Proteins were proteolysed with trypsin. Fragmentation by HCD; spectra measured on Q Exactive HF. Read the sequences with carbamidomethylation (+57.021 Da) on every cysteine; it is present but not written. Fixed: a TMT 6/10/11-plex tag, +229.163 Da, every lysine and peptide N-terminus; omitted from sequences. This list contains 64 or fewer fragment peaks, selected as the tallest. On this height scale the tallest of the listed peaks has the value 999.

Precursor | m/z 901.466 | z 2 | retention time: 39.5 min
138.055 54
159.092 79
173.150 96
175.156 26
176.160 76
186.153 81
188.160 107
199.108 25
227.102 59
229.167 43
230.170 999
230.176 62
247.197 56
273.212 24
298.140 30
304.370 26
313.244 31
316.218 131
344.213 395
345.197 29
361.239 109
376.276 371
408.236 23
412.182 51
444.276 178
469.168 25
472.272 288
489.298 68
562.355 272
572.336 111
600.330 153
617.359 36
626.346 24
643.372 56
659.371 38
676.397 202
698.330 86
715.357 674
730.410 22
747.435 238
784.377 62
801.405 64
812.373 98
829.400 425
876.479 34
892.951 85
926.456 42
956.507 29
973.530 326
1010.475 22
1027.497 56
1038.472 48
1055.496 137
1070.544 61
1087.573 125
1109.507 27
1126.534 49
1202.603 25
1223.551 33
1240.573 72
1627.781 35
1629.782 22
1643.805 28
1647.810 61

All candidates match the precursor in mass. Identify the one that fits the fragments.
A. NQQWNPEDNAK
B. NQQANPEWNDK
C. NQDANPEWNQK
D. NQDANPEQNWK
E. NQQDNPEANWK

Candidate E: NQQDNPEANWK.

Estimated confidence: confident, 99%
Fragment matches: 159.092 immonium W, 199.108 internal PE-CO, 227.102 internal PE, 230.170 tag ion, 298.140 internal PEA, 316.218 a1, 344.213 b1, 376.276 y1, 412.182 internal NPEA, 444.276 a2, 472.272 b2, 562.355 y2, 572.336 a3, 600.330 b3, 659.371 y3-NH3, 676.397 y3, 698.330 b4-NH3, 715.357 b4, 730.410 y4-NH3, 747.435 y4, 801.405 a5, 812.373 b5-NH3, 829.400 b5, 876.479 y5, 892.951 precursor-NH3++, 926.456 b6, 956.507 y6-NH3, 973.530 y6, 1027.497 a7, 1038.472 b7-NH3, 1055.496 b7, 1070.544 y7-NH3, 1087.573 y7, 1109.507 b8-NH3, 1126.534 b8, 1202.603 y8, 1223.551 b9-NH3, 1240.573 b9